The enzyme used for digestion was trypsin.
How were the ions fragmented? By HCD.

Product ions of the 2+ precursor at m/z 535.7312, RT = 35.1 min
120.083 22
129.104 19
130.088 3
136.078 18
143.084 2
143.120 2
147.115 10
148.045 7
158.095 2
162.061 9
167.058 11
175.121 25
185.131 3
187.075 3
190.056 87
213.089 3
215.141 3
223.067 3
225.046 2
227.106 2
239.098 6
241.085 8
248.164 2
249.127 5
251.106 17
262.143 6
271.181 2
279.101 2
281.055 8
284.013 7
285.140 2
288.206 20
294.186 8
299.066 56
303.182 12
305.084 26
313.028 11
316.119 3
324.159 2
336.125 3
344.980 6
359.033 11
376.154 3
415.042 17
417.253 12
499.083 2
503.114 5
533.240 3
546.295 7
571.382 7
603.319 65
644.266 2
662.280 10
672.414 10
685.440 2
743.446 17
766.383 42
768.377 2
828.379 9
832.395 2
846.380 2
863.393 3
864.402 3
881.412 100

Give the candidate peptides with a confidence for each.
(ac)-M(ox)DYGEELR
Certainty: 99%

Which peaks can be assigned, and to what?
136.078 (imm(Y)) | 158.095 (y1-NH3+) | 162.061 (a1+) | 175.121 (y1+) | 187.075 (internal GE) | 190.056 (b1+) | 241.085 (b2-CH4SO+) | 251.106 (internal DY-CO) | 271.181 (y2-NH3+) | 279.101 (internal DY) | 288.206 (y2+) | 305.084 (b2+) | 316.119 (internal GEE) | 336.125 (internal DYG) | 417.253 (y3+) | 546.295 (y4+) | 603.319 (y5+) | 766.383 (y6+) | 863.393 (y7-H2O+) | 864.402 (y7-H2O+ isotope) | 881.412 (y7+)

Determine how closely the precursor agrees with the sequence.
From the calculated m/z, 535.7266, an error of +8.6 ppm follows.